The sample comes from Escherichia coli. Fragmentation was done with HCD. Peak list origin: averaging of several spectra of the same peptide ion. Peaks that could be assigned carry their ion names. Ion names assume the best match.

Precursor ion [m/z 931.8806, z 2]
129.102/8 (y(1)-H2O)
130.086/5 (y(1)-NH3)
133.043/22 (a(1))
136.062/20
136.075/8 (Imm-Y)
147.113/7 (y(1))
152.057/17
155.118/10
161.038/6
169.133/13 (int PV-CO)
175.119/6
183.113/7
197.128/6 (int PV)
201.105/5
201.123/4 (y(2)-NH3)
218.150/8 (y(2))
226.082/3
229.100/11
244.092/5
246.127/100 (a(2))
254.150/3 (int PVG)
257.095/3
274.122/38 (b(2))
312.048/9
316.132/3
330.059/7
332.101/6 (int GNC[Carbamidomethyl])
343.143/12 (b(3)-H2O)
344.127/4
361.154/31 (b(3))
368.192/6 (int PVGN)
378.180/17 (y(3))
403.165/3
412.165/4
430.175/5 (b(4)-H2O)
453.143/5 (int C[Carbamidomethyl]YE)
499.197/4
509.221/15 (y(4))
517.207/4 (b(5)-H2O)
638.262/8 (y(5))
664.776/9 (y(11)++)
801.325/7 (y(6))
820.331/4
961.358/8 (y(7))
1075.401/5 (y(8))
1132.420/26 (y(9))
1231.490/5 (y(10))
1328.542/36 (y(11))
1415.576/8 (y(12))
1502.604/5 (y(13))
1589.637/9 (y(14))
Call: C[Carbamidomethyl]LSSSPVGNC[Carbamidomethyl]YEMC[Carbamidomethyl]AK (99%)
Chemical formula: C74H119N21O27S4
Matched intensity: 77%
Bond coverage: 14 of 15
Residues whose order the peaks leave open: C1-L2